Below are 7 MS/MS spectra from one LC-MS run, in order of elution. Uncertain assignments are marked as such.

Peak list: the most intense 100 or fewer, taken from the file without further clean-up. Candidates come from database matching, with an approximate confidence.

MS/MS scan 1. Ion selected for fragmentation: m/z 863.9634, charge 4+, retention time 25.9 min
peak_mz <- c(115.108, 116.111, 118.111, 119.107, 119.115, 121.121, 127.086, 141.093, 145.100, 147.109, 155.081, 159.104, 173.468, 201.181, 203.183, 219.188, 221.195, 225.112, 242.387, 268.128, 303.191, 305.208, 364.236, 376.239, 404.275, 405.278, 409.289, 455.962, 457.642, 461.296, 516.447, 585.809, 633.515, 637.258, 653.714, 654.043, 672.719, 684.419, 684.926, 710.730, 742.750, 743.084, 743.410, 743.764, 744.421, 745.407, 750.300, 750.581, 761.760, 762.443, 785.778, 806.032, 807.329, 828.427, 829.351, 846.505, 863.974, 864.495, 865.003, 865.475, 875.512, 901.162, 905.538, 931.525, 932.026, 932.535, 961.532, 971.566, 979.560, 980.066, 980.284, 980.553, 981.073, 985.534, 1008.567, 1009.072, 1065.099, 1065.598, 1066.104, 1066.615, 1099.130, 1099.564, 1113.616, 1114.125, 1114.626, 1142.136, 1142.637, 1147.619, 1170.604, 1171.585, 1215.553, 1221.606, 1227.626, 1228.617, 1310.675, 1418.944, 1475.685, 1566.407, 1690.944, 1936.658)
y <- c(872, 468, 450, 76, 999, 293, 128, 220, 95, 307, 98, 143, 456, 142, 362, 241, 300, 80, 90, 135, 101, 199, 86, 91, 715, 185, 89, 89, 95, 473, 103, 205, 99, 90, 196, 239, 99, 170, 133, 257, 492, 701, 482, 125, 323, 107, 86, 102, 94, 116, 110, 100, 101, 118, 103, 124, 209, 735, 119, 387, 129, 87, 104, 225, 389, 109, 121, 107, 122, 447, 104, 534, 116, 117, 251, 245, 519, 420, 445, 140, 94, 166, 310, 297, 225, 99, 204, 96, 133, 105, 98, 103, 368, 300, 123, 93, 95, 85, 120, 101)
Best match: [+304.2054]-VGP[+15.9949]P[+15.9949]GPSGNAGPP[+15.9949]GPP[+15.9949]GPAGK[+304.2054]EGSK[+304.2054]GPR
Probability correct: 20%
Could also be: [+304.2054]-VGPP[+15.9949]GP[+15.9949]SGNAGPP[+15.9949]GPP[+15.9949]GPAGK[+304.2054]EGSK[+304.2054]GPR (20%)
The site of the modification is ambiguous.
Explained peaks for the first candidate:
905.538  y6
762.443  y9^2
846.505  y11^2
931.525  y13^2
980.066  y14^2
653.714  y14^3
1008.567  y15^2
672.719  y15^3
1065.099  y16^2
1113.616  y17^2
742.750  y17^3
1142.136  y18^2
761.760  y18^3
404.275  b1
461.296  b2
985.534  b8
1099.564  b9
1170.604  b10
1227.626  b11
971.566  y14-NH3^2
863.974  precursor^4
268.128  int(P[+15.9949]GP)
115.108  reporter
116.111  reporter
118.111  reporter
119.107  reporter
119.115  reporter
121.121  reporter
405.278  b1 13C
654.043  y14^3 13C
743.084  y17^3 13C
932.026  y13^2 13C
932.535  y13^2 13C2
1009.072  y15^2 13C
1065.598  y16^2 13C
1066.104  y16^2 13C2
1066.615  y16^2 13C3
1114.125  y17^2 13C
1114.626  y17^2 13C2
1142.637  y18^2 13C

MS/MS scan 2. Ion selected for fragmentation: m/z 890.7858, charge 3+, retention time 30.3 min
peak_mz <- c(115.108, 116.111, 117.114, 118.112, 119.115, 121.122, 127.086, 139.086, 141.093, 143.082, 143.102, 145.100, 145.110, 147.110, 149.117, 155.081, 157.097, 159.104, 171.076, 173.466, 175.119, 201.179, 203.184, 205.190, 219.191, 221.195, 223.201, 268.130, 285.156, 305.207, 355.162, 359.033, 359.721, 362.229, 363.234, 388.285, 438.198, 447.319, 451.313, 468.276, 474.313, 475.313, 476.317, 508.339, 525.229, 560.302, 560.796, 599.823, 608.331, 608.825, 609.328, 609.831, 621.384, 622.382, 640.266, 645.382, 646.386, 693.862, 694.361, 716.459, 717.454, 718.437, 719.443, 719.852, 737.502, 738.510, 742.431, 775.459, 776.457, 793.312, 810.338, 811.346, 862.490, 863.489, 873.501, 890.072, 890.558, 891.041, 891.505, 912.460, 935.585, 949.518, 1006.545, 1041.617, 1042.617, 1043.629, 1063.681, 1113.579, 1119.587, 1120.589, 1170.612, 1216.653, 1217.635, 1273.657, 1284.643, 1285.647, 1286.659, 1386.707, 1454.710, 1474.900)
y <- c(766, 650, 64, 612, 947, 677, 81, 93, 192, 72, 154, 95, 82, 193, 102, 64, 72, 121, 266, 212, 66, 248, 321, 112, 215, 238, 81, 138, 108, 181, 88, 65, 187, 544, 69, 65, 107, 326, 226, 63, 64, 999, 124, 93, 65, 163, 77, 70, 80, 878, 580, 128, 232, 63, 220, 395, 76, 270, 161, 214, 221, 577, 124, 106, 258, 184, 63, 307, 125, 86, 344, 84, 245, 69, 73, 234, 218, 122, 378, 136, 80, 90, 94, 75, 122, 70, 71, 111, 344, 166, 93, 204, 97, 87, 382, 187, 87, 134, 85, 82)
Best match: [+304.2054]-GLP[+15.9949]GPP[+15.9949]GSNGNP[+15.9949]GPP[+15.9949]GSSGPP[+15.9949]GK[+304.2054]
Probability correct: 75%
Explained peaks:
451.313  y1
508.339  y2
621.384  y3
718.437  y4
359.721  y4^2
775.459  y5
862.490  y6
949.518  y7
1006.545  y8
1119.587  y9
560.302  y9^2
1216.653  y10
608.825  y10^2
1273.657  y11
1386.707  y12
693.862  y12^2
362.229  b1
475.313  b2
645.382  b4
742.431  b5
1113.579  b9
1170.612  b10
1284.643  b11
1454.710  b13
599.823  y10-H2O^2
447.319  a2
127.086  int(GP-CO)
143.082  int(P[+15.9949]G-CO)
155.081  int(GP)
171.076  int(P[+15.9949]G)
268.130  int(P[+15.9949]GP)
355.162  int(PP[+15.9949]GS)
438.198  int(P[+15.9949]GPP[+15.9949]G)
525.229  int(P[+15.9949]GPP[+15.9949]GS)
115.108  reporter
116.111  reporter
117.114  reporter
118.112  reporter
119.115  reporter
121.122  reporter
363.234  b1 13C
476.317  b2 13C
609.328  y10^2 13C
609.831  y10^2 13C2
646.386  b4 13C
694.361  y12^2 13C
719.443  y4 13C
776.457  y5 13C
863.489  y6 13C
1120.589  y9 13C
1285.647  b11 13C
1286.659  b11 13C2

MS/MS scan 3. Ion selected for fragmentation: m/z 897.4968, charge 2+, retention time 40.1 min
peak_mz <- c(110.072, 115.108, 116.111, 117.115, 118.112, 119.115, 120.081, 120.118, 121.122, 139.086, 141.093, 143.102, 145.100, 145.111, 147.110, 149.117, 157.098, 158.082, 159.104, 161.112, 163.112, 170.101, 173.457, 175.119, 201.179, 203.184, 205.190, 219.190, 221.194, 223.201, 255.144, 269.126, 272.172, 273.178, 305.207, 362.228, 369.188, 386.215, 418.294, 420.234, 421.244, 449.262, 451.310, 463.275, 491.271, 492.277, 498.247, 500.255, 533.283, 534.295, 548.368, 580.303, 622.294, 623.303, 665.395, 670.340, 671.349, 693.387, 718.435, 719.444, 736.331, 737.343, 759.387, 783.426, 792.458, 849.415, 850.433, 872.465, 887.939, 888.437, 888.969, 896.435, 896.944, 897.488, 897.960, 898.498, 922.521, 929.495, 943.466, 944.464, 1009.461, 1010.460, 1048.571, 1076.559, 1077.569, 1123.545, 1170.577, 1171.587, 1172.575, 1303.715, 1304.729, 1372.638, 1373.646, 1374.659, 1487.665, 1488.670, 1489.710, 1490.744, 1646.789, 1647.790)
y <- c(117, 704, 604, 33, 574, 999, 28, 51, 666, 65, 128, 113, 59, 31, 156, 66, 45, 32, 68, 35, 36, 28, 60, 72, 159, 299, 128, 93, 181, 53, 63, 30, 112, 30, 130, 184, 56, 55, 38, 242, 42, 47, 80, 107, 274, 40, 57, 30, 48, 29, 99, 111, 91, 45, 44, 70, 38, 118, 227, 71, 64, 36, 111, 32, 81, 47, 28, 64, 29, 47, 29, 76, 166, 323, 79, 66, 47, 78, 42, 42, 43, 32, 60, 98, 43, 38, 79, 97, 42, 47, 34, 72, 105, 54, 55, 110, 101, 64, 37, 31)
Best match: [+304.2054]-GEPGNIGFP[+15.9949]GPK[+304.2054]
Probability correct: 75%
Explained peaks:
451.310  y1
548.368  y2
718.435  y4
922.521  y6
1303.715  y10
362.228  b1
491.271  b2
759.387  b5
872.465  b6
929.495  b7
1076.559  b8
1171.587  b9-H2O
1172.575  b9-NH3
463.275  a2
888.969  precursor-NH3^2
115.108  reporter
116.111  reporter
117.115  reporter
118.112  reporter
119.115  reporter
120.118  reporter
121.122  reporter
492.277  b2 13C
719.444  y4 13C
1077.569  b8 13C
1304.729  y10 13C

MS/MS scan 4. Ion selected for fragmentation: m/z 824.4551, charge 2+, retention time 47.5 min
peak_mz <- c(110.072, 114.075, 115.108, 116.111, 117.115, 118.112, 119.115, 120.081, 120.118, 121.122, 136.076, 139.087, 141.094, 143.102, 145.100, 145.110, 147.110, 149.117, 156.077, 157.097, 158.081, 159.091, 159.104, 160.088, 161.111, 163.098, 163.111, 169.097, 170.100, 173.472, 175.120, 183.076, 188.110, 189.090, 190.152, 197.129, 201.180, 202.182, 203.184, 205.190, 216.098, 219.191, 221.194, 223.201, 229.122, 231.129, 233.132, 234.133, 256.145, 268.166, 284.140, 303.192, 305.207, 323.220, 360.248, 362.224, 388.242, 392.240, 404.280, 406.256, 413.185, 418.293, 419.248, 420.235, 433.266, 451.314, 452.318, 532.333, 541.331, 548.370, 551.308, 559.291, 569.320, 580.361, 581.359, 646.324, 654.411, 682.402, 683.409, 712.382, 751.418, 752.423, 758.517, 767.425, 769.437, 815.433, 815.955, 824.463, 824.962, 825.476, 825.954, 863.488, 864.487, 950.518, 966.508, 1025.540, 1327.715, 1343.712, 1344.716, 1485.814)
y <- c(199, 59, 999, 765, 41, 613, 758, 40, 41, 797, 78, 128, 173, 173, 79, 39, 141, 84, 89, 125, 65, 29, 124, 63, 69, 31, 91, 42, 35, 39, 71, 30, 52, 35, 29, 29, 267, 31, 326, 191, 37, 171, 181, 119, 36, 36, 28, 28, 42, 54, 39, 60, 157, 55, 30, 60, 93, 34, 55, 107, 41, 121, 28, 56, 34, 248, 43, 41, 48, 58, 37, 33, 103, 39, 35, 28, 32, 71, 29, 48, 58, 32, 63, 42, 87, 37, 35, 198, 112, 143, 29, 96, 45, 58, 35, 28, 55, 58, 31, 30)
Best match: [+304.2054]-TYISP[+15.9949]WEK[+304.2054]
Probability correct: 55%
Could also be: [+304.2054]-TYISPW[+15.9949]EK[+304.2054] (5%)
The site of the modification is ambiguous.
Explained peaks for the first candidate:
451.314  y1
580.361  y2
966.508  y5
406.256  b1
569.320  b2
682.402  b3
769.437  b4
551.308  b2-H2O
751.418  b4-H2O
541.331  a2
654.411  a3
815.955  precursor-NH3^2
136.076  imm Y
159.091  imm W
305.207  intact tag
115.108  reporter
116.111  reporter
117.115  reporter
118.112  reporter
119.115  reporter
120.118  reporter
121.122  reporter
452.318  y1 13C
683.409  b3 13C
752.423  b4-H2O 13C

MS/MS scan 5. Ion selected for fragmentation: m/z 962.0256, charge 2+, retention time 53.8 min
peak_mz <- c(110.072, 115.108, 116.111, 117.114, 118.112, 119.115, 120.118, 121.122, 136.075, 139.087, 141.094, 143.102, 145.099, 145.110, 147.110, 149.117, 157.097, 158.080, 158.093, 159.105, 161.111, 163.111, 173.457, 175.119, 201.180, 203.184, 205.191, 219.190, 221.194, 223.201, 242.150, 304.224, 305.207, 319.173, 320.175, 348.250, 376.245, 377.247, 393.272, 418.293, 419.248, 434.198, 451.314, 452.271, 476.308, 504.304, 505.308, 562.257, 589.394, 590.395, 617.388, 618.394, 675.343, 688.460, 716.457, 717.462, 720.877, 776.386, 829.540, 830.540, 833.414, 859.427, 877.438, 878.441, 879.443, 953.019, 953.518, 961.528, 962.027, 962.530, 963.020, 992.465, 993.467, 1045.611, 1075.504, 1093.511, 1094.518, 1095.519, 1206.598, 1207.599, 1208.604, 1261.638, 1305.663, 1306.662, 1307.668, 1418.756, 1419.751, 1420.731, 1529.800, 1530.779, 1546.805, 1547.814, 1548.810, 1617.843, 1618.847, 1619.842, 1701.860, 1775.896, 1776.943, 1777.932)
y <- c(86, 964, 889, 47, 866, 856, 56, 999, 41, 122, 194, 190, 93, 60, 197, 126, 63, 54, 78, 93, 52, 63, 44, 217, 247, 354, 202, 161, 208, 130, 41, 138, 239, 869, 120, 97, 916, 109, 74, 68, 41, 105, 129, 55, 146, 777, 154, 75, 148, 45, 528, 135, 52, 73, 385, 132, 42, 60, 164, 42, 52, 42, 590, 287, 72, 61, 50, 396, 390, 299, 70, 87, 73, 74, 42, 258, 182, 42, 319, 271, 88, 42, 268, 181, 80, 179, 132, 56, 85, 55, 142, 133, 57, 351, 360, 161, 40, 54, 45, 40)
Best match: [+304.2054]-AQLVITDTTLQDSGR isolated at M+1
Probability correct: 99%
Explained peaks:
175.119  y1
319.173  y3
434.198  y4
562.257  y5
675.343  y6
776.386  y7
877.438  y8
992.465  y9
1093.511  y10
1206.598  y11
1305.663  y12
1418.756  y13
1546.805  y14
376.245  b1
504.304  b2
617.388  b3
716.457  b4
829.540  b5
1045.611  b7
158.093  y1-NH3
859.427  y8-H2O
1075.504  y10-H2O
1529.800  y14-NH3
348.250  a1
476.308  a2
589.394  a3
688.460  a4
953.019  precursor-NH3^2
961.528  precursor^2
242.150  int(QL)
115.108  reporter
116.111  reporter
117.114  reporter
118.112  reporter
119.115  reporter
120.118  reporter
121.122  reporter
320.175  y3 13C
377.247  b1 13C
505.308  b2 13C
590.395  a3 13C
618.394  b3 13C
717.462  b4 13C
830.540  b5 13C
878.441  y8 13C
879.443  y8 13C2
953.518  precursor-NH3^2 13C
962.027  precursor^2 13C
962.530  precursor^2 13C2
993.467  y9 13C
1094.518  y10 13C
1095.519  y10 13C2
1207.599  y11 13C
1208.604  y11 13C2
1306.662  y12 13C
1307.668  y12 13C2
1419.751  y13 13C
1547.814  y14 13C
1548.810  y14 13C2

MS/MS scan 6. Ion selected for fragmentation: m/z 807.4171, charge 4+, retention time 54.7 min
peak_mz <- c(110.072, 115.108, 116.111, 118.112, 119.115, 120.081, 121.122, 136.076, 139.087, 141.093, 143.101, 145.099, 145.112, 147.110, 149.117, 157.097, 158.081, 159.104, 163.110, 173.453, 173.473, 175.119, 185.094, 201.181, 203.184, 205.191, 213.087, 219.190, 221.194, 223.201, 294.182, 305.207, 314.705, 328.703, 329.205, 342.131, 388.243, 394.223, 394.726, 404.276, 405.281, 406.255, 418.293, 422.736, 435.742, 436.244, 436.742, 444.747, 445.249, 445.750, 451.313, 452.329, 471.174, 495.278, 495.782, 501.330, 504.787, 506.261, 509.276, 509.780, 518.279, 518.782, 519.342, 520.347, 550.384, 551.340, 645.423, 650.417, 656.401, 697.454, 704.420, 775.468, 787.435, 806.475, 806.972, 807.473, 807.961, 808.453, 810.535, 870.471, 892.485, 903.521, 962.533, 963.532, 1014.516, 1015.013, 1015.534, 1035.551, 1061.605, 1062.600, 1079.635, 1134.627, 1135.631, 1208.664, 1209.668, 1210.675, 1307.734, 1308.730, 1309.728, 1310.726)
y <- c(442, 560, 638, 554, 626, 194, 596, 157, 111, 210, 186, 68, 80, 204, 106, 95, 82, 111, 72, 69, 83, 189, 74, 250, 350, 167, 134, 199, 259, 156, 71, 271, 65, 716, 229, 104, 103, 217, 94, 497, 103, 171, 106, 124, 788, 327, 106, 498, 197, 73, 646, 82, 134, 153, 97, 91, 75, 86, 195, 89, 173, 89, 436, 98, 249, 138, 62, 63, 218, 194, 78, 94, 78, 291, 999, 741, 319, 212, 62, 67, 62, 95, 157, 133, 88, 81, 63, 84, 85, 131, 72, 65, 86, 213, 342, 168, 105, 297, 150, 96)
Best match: [+304.2054]-TIHMTFVPDEEVGGHQGM[+15.9949]ELFVK[+304.2054] isolated at M+1
Probability correct: 80%
Could also be: [+304.2054]-TIHMTFVP[+15.9949]DEEVGGHQGMELFVK[+304.2054] isolated at M+1 (15%)
The site of the modification is ambiguous.
Explained peaks for the first candidate:
451.313  y1
550.384  y2
697.454  y3
810.535  y4
406.255  b1
519.342  b2
656.401  b3
328.703  b3^2
787.435  b4
394.223  b4^2
444.747  b5^2
1035.551  b6
518.279  b6^2
1134.627  b7
1079.635  y7-CH4SO
501.330  b2-H2O
870.471  b5-H2O
435.742  b5-H2O^2
509.276  b6-H2O^2
110.072  imm H
115.108  reporter
116.111  reporter
118.112  reporter
119.115  reporter
121.122  reporter
329.205  b3^2 13C
394.726  b4^2 13C
436.244  b5-H2O^2 13C
436.742  b5-H2O^2 13C2
445.249  b5^2 13C
445.750  b5^2 13C2
509.780  b6-H2O^2 13C
518.782  b6^2 13C
520.347  b2 13C
1135.631  b7 13C

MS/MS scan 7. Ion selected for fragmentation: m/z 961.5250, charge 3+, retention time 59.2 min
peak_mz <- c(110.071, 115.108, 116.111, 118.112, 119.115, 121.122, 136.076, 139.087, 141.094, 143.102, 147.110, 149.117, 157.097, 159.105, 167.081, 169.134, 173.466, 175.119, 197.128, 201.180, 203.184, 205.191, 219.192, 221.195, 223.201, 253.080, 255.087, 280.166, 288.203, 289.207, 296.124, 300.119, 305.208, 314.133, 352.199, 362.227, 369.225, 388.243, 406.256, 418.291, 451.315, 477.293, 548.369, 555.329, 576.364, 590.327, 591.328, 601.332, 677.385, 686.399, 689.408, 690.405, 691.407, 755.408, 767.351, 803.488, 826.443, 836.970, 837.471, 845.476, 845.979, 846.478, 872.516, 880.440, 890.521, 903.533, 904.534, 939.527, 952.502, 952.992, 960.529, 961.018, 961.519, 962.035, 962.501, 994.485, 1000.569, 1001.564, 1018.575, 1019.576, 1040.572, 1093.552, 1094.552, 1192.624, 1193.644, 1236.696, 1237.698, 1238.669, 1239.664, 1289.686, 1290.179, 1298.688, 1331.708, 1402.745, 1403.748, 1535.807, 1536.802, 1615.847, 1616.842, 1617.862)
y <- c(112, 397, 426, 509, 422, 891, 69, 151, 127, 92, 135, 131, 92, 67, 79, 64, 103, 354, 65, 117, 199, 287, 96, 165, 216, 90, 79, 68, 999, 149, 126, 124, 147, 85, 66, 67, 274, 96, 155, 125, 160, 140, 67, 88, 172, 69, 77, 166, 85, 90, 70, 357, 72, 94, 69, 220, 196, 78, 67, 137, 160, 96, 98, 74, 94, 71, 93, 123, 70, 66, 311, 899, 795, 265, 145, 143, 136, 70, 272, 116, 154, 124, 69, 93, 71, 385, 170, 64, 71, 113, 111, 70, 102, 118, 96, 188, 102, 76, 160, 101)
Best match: [+304.2054]-TSC[+57.0215]NLNVVPPHVEFLRPLTDLR isolated at M+1
Probability correct: 90%
Explained peaks:
175.119  y1
288.203  y2
845.476  y14^2
1238.669  y21^2
406.256  b1
767.351  b4
880.440  b5
994.485  b6
1093.552  b7
1192.624  b8
1289.686  b9
836.970  y14-NH3^2
110.071  imm H
115.108  reporter
116.111  reporter
118.112  reporter
119.115  reporter
121.122  reporter
289.207  y2 13C
837.471  y14-NH3^2 13C
845.979  y14^2 13C
846.478  y14^2 13C2
1094.552  b7 13C

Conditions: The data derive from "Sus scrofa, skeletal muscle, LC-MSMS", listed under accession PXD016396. Sample origin: Sus scrofa domesticus. Experimental condition: run type: fraction series; strain: Duroc x Landrace x Large White crossbred; material: longissimus dorsi skeletal muscle; multiplexed diets: control (1.31% lysine), lysine deficiency (0.83% lysine), lysine rescue, pooled reference; fraction: 14. Proteins were digested with trypsin. Spectra were acquired by HCD fragmentation; the instrument was Orbitrap Fusion.